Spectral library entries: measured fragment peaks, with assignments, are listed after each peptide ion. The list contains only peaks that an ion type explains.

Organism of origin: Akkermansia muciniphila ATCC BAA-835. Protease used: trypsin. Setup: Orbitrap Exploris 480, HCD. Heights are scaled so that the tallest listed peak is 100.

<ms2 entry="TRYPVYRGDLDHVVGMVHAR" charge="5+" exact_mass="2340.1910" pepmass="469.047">
<mz_values>104.053 110.071 136.076 175.119 192.111 246.156 335.676 335.851 383.215 385.211 421.222 434.744 465.443 465.644 465.843 466.044 482.284 491.912 524.934 525.270 554.780 576.966 611.320 613.323 668.836 728.358 737.365 769.415</mz_values>
<intensity_values>9 60 10 7 18 22 18 15 36 29 5 6 15 21 14 5 14 35 9 10 20 25 6 5 100 11 39 7</intensity_values>
<ion>"imm M" "imm H" "imm Y" "y1" "y3(2+)" "y2" "y6(2+)" "y9(3+)" "y3" "y7(2+)" "b3" "y8(2+)" "parent-H2O(5+)" "parent-NH3(5+)" "parent-NH3(5+) iso1" "parent-NH3(5+) iso2" "y4" "b12(3+)" "b13(3+)" "b13(3+) iso1" "b9(2+)" "b15(3+)" "b10(2+)" "y5" "b11(2+)" "b12-H2O(2+)" "b12(2+)" "y7"</ion>
</ms2>
Conf.: 99%

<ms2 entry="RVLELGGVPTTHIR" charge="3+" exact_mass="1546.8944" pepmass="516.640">
<mz_values>110.071 120.081 175.119 185.165 213.159 334.708 362.709 425.262 498.306 526.310 627.358 707.387 724.410 725.427 796.505 824.501</mz_values>
<intensity_values>4 5 12 35 8 6 57 4 13 14 20 6 88 100 35 26</intensity_values>
<ion>"imm H" "b2-NH3(2+)" "y1" "int VL-CO" "int VL" "b6(2+)" "y6(2+)" "y3" "b4" "y4" "y5" "y6-NH3" "y6" "b7" "a8" "b8"</ion>
</ms2>
Conf.: 99%